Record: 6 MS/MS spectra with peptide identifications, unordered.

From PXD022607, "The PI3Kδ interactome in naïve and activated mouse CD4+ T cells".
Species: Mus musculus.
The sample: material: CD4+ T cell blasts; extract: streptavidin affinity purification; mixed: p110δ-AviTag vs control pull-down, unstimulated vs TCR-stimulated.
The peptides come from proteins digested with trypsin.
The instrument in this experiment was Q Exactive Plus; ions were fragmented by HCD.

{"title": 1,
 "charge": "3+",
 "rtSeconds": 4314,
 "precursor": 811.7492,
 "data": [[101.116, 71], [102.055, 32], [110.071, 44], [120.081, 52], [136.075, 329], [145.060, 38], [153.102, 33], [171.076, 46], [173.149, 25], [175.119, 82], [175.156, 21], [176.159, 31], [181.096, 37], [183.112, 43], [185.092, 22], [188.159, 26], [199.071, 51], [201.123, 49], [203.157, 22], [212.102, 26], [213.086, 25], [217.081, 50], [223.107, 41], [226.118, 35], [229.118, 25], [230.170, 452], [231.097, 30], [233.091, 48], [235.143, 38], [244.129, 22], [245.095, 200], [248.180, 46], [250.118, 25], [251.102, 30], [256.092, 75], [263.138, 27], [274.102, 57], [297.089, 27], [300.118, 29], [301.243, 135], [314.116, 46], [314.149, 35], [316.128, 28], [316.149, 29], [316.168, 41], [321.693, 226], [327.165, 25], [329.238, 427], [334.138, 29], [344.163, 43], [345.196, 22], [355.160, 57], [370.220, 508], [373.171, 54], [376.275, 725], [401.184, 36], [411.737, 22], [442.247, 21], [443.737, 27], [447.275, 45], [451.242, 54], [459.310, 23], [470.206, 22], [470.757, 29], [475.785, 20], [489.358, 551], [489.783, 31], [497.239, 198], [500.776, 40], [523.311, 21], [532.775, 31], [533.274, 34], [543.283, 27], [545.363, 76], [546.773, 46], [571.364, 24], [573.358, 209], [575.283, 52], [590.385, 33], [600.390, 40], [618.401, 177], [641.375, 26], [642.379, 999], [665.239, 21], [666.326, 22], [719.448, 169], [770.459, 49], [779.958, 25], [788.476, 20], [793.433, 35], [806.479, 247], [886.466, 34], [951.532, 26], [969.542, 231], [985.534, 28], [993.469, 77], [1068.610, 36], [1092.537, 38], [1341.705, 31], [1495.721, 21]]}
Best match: [+229.1629]-VPFC[+57.0215]PM[+31.9898]VGSEVYSTEIK[+229.1629]
Posterior probability: 0.90
Close rivals: none in contention
Bonds covered: 11 of 16
Order not fixed by the main ion series: P2-F3, C4-M6, G8-E10
Annotated peaks: immonium E (102.055), immonium F (120.081), immonium Y (136.075), int GS (145.060), int SE-H2O (199.071), int EV-CO (201.123), int TE-H2O (213.086), int SE (217.081), int YS-CO (223.107), int VGS-H2O (226.118), int EV (229.118), tag ion (230.170), int TE (231.097), int YS-H2O (233.091), int VY-CO (235.143), int VGS (244.129), int YS (251.102), int GSE-H2O (256.092), int VY (263.138), int GSE (274.102), a1 (301.243), int SEV (316.149), b1 (329.238), int VGSE (373.171), y1 (376.275), y2 (489.358), a3 (545.363), b3 (573.358), y3-H2O (600.390), y3 (618.401), int PFC[+57.0215]PM[+31.9898] (665.239), y4 (719.448), y5-H2O (788.476), y5 (806.479), y6-H2O (951.532), y6 (969.542), b6 (993.469), y7 (1068.610), b7 (1092.537), y10 (1341.705)

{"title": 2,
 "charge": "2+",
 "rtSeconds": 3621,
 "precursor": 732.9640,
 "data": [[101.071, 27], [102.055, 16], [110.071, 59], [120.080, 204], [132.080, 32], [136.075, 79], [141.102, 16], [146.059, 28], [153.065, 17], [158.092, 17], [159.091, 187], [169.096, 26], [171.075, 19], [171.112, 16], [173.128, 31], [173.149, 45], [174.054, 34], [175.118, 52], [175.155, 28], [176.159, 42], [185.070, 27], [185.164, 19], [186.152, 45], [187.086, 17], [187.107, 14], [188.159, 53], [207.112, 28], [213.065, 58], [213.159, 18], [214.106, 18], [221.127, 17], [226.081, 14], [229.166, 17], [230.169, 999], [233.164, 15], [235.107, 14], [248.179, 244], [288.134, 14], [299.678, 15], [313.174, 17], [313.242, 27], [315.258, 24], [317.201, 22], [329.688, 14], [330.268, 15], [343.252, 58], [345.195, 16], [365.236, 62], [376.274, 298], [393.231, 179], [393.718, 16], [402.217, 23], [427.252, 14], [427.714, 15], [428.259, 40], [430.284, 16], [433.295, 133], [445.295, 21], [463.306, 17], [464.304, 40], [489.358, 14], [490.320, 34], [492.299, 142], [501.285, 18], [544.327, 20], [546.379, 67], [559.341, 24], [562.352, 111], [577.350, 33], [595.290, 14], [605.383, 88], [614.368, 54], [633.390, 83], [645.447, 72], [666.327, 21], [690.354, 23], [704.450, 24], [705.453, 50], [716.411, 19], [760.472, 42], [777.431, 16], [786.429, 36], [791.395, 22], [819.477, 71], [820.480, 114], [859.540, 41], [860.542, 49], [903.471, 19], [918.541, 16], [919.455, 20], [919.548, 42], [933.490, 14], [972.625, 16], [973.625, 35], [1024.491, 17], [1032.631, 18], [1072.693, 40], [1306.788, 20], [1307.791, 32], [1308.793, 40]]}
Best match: [+229.1629]-YVIVDVIGK[+229.1629] with an M+1 precursor
Posterior probability: 0.99
Close rivals: none in contention
Bonds covered: 8 of 8
Order not fixed by the main ion series: none
Annotated peaks: immonium Y (136.075), tag ion (230.169), a1 (365.236), y1 (376.274), b1 (393.231), int VIVD (427.252), y2 (433.295), a2 (464.304), b2 (492.299), y3 (546.379), b3 (605.383), y4 (645.447), b4 (704.450), b4 iso1 (705.453), y5 (760.472), b5 (819.477), b5 iso1 (820.480), y6 (859.540), y6 iso1 (860.542), b6 (918.541), b6 iso1 (919.548), y7 (972.625), y7 iso1 (973.625)

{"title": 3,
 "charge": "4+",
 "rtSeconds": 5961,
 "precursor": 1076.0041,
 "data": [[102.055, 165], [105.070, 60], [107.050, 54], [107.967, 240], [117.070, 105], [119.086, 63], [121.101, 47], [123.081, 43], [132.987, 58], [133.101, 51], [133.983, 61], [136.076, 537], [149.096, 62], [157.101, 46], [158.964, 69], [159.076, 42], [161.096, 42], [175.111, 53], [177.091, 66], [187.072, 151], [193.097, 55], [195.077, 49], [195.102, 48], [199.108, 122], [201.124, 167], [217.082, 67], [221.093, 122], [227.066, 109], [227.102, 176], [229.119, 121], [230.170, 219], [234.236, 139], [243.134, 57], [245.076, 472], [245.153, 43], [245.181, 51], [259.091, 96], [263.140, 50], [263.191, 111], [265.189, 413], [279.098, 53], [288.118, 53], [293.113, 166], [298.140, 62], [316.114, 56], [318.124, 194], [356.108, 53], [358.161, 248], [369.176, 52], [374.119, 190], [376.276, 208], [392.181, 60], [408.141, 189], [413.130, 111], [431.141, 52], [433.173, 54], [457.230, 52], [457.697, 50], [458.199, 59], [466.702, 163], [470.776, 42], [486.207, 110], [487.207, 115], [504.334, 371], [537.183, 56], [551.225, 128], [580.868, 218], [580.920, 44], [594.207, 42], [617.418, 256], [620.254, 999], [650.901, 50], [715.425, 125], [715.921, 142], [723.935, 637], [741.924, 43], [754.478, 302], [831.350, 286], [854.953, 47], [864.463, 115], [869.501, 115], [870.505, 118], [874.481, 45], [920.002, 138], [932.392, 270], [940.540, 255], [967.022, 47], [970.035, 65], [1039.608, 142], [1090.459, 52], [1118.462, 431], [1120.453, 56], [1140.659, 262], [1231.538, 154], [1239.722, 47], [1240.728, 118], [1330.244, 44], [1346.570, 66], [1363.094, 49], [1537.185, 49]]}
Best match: [+229.1629]-DC[+57.0215]DPNTGEIDEEGYEDEYVLEDLEVTVADHIQK[+229.1629] with an M+3 precursor
Posterior probability: 0.99
Close rivals: none in contention
Bonds covered: 16 of 32
Order not fixed by the main ion series: D1-D3, P4-N5, G7-E8, E11-V19, L20-E24
Annotated peaks: immonium E (102.055), immonium Y (136.076), tag ion (230.170), int TGE (288.118), int EEG (316.114), int DEE-H2O (356.108), int EID (358.161), int DEE (374.119), y1 (376.276), int EYV (392.181), int YED (408.141), int DEEG (431.141), int VLED (457.230), y6++ (470.776), int EIDE (487.207), y2 (504.334), int YEDE (537.183), y3 (617.418), b3 (620.254), y4 (754.478), b5 (831.350), y13-NH3++ (854.953), y5 (869.501), y5 iso1 (870.505), y14++ (920.002), b6 (932.392), y6 (940.540), y7 (1039.608), a8 (1090.459), b8 (1118.462), y8 (1140.659), b9 (1231.538), y9 (1239.722), y9 iso1 (1240.728), b10 (1346.570)

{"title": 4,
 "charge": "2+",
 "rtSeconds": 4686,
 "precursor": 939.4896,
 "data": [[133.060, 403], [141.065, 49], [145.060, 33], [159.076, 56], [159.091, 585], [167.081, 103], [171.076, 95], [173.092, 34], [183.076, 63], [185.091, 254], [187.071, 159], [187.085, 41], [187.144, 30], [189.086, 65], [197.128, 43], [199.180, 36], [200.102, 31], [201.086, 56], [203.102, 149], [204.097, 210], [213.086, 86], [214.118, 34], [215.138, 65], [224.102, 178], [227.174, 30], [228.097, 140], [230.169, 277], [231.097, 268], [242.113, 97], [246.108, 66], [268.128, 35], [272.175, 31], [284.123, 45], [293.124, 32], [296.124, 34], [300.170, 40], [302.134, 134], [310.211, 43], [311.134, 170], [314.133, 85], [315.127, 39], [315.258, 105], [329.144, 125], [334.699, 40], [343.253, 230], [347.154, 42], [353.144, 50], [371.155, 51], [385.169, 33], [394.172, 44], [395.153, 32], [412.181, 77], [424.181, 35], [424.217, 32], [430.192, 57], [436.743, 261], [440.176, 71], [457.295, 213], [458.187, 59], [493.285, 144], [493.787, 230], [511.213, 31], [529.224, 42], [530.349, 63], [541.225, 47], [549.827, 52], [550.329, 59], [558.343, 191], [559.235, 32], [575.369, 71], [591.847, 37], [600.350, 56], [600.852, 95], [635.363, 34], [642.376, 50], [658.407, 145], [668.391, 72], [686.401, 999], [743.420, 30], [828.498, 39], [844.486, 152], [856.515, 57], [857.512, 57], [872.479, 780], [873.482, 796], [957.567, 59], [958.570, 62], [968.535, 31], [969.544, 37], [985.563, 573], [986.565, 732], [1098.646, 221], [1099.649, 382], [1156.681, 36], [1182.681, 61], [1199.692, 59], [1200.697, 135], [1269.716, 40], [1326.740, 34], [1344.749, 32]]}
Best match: [+229.1629]-INTQWLLTSGTTEAN
Posterior probability: 0.99
Close rivals: none in contention
Bonds covered: 10 of 14
Order not fixed by the main ion series: S9-E13
Annotated peaks: y1 (133.060), immonium W (159.091), y2-NH3 (187.071), y2 (204.097), int TSG-H2O (228.097), tag ion (230.169), int TSG (246.108), int TEA-H2O (284.123), int TEA (302.134), y3-H2O (315.127), a1 (315.258), b1 (343.253), int TSGT (347.154), b2 (457.295), a3 (530.349), b3 (558.343), a4 (658.407), b4-H2O (668.391), b4 (686.401), a5 (844.486), b5 (872.479), b5 iso1 (873.482), a6 (957.567), a6 iso1 (958.570), b6-NH3 (968.535), b6-NH3 iso1 (969.544), b6 (985.563), b7 (1098.646), b8 (1199.692)

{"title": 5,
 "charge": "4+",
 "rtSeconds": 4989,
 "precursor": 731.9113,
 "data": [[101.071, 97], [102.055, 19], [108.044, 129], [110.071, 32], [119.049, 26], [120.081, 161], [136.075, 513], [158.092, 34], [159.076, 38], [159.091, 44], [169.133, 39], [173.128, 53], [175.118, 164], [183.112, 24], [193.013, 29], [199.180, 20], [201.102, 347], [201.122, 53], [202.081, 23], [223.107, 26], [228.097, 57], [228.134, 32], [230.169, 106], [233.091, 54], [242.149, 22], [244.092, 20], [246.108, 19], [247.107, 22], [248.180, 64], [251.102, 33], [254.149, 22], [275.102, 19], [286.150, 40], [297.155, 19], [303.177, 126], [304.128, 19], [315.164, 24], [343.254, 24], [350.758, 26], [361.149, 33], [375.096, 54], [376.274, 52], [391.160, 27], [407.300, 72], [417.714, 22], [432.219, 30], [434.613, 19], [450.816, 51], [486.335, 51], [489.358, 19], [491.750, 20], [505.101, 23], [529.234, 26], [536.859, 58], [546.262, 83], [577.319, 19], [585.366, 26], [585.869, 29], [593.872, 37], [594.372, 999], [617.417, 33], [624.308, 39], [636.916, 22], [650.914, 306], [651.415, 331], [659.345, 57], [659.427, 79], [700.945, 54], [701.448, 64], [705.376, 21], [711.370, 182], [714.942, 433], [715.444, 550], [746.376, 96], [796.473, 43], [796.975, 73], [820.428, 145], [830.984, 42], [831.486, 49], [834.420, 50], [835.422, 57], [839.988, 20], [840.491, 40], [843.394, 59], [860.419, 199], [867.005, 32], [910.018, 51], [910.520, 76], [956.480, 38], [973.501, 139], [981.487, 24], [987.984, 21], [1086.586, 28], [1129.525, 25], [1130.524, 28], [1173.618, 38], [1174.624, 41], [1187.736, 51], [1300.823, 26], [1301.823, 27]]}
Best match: [+229.1629]-K[+229.1629]LISATDIQYSASLLNSLNEQR with an M+2 precursor
Posterior probability: 0.99
Close rivals: none in contention
Bonds covered: 20 of 21
Order not fixed by the main ion series: K1-L2
Annotated peaks: immonium Q (101.071), immonium E (102.055), immonium Y (136.075), y1-NH3 (158.092), int SA (159.076), int IS-CO (173.128), y1 (175.118), int IS-H2O (183.112), int IS (201.122), int NS (202.081), int YS-CO (223.107), int SAS-H2O (228.097), int LN (228.134), tag ion (230.169), int YS-H2O (233.091), int IQ (242.149), int NE (244.092), int SAS (246.108), int YS (251.102), y2-NH3 (286.150), int LNS-H2O (297.155), y2 (303.177), int LNS (315.164), b2++ (350.758), b3++ (407.300), y3 (432.219), b4++ (450.816), b5++ (486.335), y4-NH3 (529.234), b6++ (536.859), y4 (546.262), b7-H2O++ (585.366), b7-H2O++ iso1 (585.869), b7++ (594.372), b8++ (650.914), b8++ iso1 (651.415), y5 (659.345), b9++ (714.942), b9++ iso1 (715.444), y6 (746.376), b10++ (796.473), b10++ iso1 (796.975), b11-H2O++ (830.984), b11-H2O++ iso1 (831.486), b11++ (839.988), b11++ iso1 (840.491), y7-NH3 (843.394), y7 (860.419), b13-H2O++ (910.018), b13-H2O++ iso1 (910.520), y8-NH3 (956.480), y8 (973.501), y9 (1086.586), y10 (1173.618), y10 iso1 (1174.624), b7 (1187.736), b8 (1300.823), b8 iso1 (1301.823)

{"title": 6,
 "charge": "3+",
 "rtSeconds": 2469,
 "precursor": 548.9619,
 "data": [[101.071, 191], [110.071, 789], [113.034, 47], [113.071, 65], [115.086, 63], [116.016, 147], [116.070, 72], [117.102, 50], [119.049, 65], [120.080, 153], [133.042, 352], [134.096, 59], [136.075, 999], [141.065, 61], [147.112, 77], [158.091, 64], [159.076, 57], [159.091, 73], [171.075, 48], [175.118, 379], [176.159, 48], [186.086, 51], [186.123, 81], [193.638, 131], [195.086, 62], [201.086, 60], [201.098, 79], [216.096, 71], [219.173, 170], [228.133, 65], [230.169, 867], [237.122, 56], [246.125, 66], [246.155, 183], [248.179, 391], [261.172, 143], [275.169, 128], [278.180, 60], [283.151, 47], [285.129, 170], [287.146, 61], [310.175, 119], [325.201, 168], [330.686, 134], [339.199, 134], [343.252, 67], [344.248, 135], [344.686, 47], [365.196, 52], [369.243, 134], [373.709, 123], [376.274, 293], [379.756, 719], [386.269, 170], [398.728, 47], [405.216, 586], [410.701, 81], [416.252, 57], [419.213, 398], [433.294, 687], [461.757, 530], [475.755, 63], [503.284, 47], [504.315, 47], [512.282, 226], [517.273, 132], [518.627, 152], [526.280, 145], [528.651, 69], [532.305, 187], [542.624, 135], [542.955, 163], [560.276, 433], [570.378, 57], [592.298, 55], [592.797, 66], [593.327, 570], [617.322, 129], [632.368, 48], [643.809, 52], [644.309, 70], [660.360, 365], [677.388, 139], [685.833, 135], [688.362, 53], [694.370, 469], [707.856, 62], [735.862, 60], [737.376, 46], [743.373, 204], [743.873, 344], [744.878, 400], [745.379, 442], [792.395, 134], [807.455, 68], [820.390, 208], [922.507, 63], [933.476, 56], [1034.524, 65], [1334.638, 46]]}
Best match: [+229.1629]-RYQC[+57.0215]LTC[+57.0215]GK[+229.1629] with an M+1 precursor
Posterior probability: 0.99
Close rivals: none in contention
Bonds covered: 8 of 8
Order not fixed by the main ion series: none
Annotated peaks: immonium Q (101.071), immonium C(cam) (133.042), immonium Y (136.075), b1++ (193.638), tag ion (230.169), b2++ (275.169), b3-NH3++ (330.686), b3++ (339.199), y1 (376.274), b1 (386.269), b4-NH3++ (410.701), b4++ (419.213), y2 (433.294), b5++ (475.755), b6-H2O++ (517.273), b6++ (526.280), b2-NH3 (532.305), parent-H2O+++ (542.624), parent-NH3+++ (542.955), y3 (593.327), b3-NH3 (660.360), b3 (677.388), y4 (694.370), y5 (807.455), b4-NH3 (820.390), b5-NH3 (933.476), b6-NH3 (1034.524)